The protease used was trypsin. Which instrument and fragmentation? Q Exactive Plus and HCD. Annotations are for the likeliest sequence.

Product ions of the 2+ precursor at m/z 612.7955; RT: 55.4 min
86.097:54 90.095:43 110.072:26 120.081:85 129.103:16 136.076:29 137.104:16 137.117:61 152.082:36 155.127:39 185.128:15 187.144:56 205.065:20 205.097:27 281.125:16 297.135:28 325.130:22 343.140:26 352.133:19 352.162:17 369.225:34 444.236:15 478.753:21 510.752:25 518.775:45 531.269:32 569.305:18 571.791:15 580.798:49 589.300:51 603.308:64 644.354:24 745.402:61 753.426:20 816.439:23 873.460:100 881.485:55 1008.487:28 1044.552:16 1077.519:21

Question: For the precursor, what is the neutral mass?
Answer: With 1.00728 as the proton mass, (m/z − 1.00728) × 2 = 1223.576 Da.

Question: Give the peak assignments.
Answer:
155.13 → y1 +K[Label:13C(6)15N(2)]
444.24 → y4 +GTM
531.27 → y5 +S
644.35 → y6 +L
745.40 → y7 +T
816.44 → y8 +A
873.46 → y9 +G
510.75 → y10++ +M[Oxidation]
1077.52 → y11 +G
205.10 → b2 +FG
352.13 → b3 +M[Oxidation]
137.12 → y1-H2O
478.75 → y10-CH4SO++
580.80 → prec-CH4SO++
86.10 → immonium L/I
120.08 → immonium F

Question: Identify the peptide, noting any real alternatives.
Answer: FGM[Oxidation]GATLSGTMK[Label:13C(6)15N(2)]
Posterior probability: 99%
Also possible: none

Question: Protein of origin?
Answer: Very long-chain specific acyl-CoA dehydrogenase, mitochondrial (CG7461-RB, C9QPI7), residues 332 to 343 (not unique: other genes encoding it, 1).